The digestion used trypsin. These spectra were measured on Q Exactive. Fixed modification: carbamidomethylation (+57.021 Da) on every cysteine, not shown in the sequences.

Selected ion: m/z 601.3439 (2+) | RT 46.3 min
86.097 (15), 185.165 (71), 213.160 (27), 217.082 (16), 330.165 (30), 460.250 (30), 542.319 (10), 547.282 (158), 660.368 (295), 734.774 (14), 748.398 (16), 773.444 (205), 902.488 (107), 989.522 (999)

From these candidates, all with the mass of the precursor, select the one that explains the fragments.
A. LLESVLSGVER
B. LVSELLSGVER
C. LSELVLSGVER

Best fit: B
How many b and y ions does each candidate match? 4 for A, 8 for B and 5 for C.

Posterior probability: 99%
Explained peaks: 460.250 y4, 547.282 y5, 660.368 y6, 773.444 y7, 902.488 y8, 989.522 y9, 213.160 b2, 542.319 b5, 185.165 a2, 217.082 int SE, 330.165 int SEL, 86.097 imm(L/I)